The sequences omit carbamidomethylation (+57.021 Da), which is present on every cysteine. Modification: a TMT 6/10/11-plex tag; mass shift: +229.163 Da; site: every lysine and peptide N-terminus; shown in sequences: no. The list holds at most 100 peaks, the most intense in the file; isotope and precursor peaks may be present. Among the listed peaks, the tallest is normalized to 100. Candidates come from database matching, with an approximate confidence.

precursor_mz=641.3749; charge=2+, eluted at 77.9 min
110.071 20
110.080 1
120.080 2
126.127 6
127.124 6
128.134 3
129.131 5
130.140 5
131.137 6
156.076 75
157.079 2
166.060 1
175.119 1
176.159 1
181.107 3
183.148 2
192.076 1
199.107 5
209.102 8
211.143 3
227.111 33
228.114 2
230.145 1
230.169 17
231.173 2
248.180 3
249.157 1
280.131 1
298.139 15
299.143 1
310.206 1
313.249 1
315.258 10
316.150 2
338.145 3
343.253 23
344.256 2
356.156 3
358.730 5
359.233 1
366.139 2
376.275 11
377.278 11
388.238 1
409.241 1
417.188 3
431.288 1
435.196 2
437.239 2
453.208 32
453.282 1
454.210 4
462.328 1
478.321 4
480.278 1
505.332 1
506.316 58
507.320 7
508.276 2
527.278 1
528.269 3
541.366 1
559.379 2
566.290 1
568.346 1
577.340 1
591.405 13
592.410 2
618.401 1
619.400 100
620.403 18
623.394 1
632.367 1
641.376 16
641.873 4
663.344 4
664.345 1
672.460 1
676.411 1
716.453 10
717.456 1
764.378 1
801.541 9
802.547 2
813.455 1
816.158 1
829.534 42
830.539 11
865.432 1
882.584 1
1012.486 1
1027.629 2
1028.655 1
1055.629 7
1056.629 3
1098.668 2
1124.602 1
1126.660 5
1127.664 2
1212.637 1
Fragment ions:
m/z 175.119: y1 +R
m/z 453.208: y3 +DY
m/z 566.290: y4 +L
m/z 663.344: y5 +P
m/z 343.253: b1 +I
m/z 506.316: b2 +Y
m/z 619.400: b3 +I
m/z 716.453: b4 +P
m/z 829.534: b5 +L
m/z 435.196: y3-18
m/z 315.258: a1
m/z 478.321: a2
m/z 591.405: a3
m/z 801.541: a5
m/z 632.367: precursor-18^2
m/z 641.376: precursor^2
m/z 183.148: internal-IP-28
m/z 211.143: internal-IP
m/z 230.169: cleaved tag
m/z 126.127: reporter ion
m/z 127.124: reporter ion
m/z 128.134: reporter ion
m/z 129.131: reporter ion
m/z 130.140: reporter ion
m/z 131.137: reporter ion
m/z 231.173: cleaved tag iso1
m/z 344.256: b1 iso1
m/z 454.210: y3 iso1
m/z 507.320: b2 iso1
m/z 592.410: a3 iso1
m/z 620.403: b3 iso1
m/z 641.873: precursor^2 iso1
m/z 664.345: y5 iso1
m/z 717.456: b4 iso1
m/z 802.547: a5 iso1
m/z 830.539: b5 iso1
Candidates:
1. IYIPLDYR, probability 0.95
PTMs: only the fixed ones; Molecular formula: C59[13C]4H97N12[15N]O15; Monoisotopic mass: 1280.7332 Da; Intensity explained: 61%; Neutral mass: 1280.735 Da; Stretches of unproven order: D6-Y7

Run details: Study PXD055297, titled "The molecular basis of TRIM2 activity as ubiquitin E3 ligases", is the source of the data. Species in the dataset: Homo sapiens and Mus musculus. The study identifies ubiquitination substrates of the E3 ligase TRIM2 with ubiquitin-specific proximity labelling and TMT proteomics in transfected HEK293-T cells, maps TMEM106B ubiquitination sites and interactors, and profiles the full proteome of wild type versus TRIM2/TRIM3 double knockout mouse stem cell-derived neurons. Recorded for this sample: method: TMT isobaric labelling, high pH reversed-phase fractionation, nanoLC-MS/MS DDA; fraction: fraction 3. The peptides result from digestion with trypsin. Fragmentation mode: HCD.